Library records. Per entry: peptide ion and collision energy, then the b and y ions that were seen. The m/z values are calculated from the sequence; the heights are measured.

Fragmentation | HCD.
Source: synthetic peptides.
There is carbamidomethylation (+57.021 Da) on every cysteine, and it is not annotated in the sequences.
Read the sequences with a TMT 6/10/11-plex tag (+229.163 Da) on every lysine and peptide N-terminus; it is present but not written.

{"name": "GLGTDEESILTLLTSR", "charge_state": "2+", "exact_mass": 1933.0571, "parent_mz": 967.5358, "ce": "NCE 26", "MZ": [175.119, 262.151, 287.192, 363.199, 400.276, 457.297, 476.283, 558.345, 589.367, 673.372, 690.414, 802.414, 931.457, 1003.615, 1018.489, 1131.573, 1261.700, 1376.727, 1477.774, 1534.796, 1571.873, 1647.880], "I": [160, 40, 160, 110, 280, 90, 110, 100, 70, 999, 110, 190, 270, 220, 70, 120, 569, 80, 50, 150, 60, 70], "annotation": ["y1", "y2", "b1", "y3", "b2", "b3", "y4", "b4", "y5", "b5", "y6", "b6", "b7", "y9", "b8", "b9", "y11", "y12", "y13", "y14", "b13", "y15"]}

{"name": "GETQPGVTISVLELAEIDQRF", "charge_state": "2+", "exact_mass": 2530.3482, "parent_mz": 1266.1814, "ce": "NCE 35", "MZ": [287.192, 322.187, 416.234, 450.246, 517.282, 565.273, 645.341, 678.357, 742.393, 799.415, 807.400, 878.437, 898.483, 991.521, 999.531, 1112.615, 1120.563, 1183.642, 1199.647, 1233.647, 1298.715, 1332.716, 1411.799, 1419.748, 1532.832, 1540.842, 1633.880, 1789.969, 1887.022], "I": [62, 41, 247, 999, 288, 51, 814, 93, 51, 165, 62, 82, 247, 175, 155, 124, 113, 51, 72, 185, 72, 72, 72, 155, 51, 72, 113, 41, 165], "annotation": ["b1", "y2", "b2", "y3", "b3", "y4", "b4", "y5", "b5", "b6", "y6", "y7", "b7", "y8", "b8", "b9", "y9", "b20²⁺", "b10", "y10", "b11", "y11", "b12", "y12", "y13", "b13", "y14", "y16", "y17"]}

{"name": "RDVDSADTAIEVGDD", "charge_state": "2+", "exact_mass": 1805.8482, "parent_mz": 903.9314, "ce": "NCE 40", "MZ": [134.045, 249.072, 306.093, 386.271, 405.162, 494.749, 501.298, 545.272, 580.791, 600.367, 637.333, 701.854, 715.394, 802.426, 873.463, 988.490, 1089.537, 1160.574, 1273.659, 1402.701], "I": [80, 150, 60, 70, 30, 999, 80, 579, 589, 40, 120, 100, 310, 30, 40, 320, 80, 230, 30, 50], "annotation": ["y1", "y2", "y3", "b1", "y4", "b7²⁺", "b2", "b8²⁺", "b9²⁺", "b3", "b10²⁺", "b11²⁺", "b4", "b5", "b6", "b7", "b8", "b9", "b10", "b11"]}

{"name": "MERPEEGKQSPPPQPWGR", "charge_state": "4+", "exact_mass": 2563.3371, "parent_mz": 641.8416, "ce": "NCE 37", "MZ": [175.119, 232.140, 258.140, 323.681, 361.211, 418.220, 419.222, 436.729, 467.748, 472.595, 490.253, 501.250, 515.273, 544.292, 564.972, 576.643, 608.994, 641.345, 643.331, 684.031, 692.371, 708.389, 735.385, 740.384, 772.419, 778.409, 782.433, 797.416, 815.935, 837.437, 846.955, 864.461, 934.489, 960.002, 1021.521, 1025.543], "I": [150, 20, 20, 70, 10, 20, 80, 30, 70, 20, 30, 20, 220, 210, 10, 110, 130, 999, 20, 220, 30, 30, 20, 230, 40, 20, 50, 70, 50, 170, 30, 20, 150, 70, 40, 20], "annotation": ["y1", "y2", "y4²⁺", "b3²⁺", "b1", "y3", "y7²⁺", "b5²⁺", "y8²⁺", "b8³⁺", "b2", "b6²⁺", "y4", "b10³⁺", "y13³⁺", "b11³⁺", "b12³⁺", "b13³⁺", "y5", "b14³⁺", "y16³⁺", "b8²⁺", "y17³⁺", "y6", "b9²⁺", "b16³⁺", "y12²⁺", "b17³⁺", "b10²⁺", "y7", "y13²⁺", "b11²⁺", "y8", "y15²⁺", "y9", "b14²⁺"]}

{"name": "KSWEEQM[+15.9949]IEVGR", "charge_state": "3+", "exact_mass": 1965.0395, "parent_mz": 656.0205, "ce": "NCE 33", "MZ": [175.119, 232.140, 294.218, 331.209, 337.734, 430.773, 460.251, 495.295, 559.816, 573.336, 623.845, 697.363, 753.905, 818.426, 896.471], "I": [375, 125, 187, 624, 187, 250, 187, 687, 624, 187, 999, 312, 125, 187, 125], "annotation": ["y1", "y2", "b1²⁺", "y3", "b2²⁺", "b3²⁺", "y4", "b4²⁺", "b5²⁺", "y5", "b6²⁺", "b7²⁺", "b8²⁺", "b9²⁺", "b11²⁺"]}

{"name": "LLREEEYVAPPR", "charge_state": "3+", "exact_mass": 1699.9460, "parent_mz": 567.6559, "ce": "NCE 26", "MZ": [175.119, 306.723, 343.254, 369.224, 371.245, 435.766, 440.262, 500.287, 539.330, 581.819, 631.353, 666.872, 679.857, 702.393, 715.398, 763.924, 831.436, 960.479, 1332.736], "I": [170, 100, 40, 270, 120, 300, 330, 420, 230, 170, 370, 999, 80, 270, 60, 60, 110, 70, 60], "annotation": ["y1", "b3²⁺", "b1", "y3", "b4²⁺", "b5²⁺", "y4", "b6²⁺", "y5", "b7²⁺", "b8²⁺", "b9²⁺", "y11²⁺", "y6", "b10²⁺", "b11²⁺", "y7", "y8", "b9"]}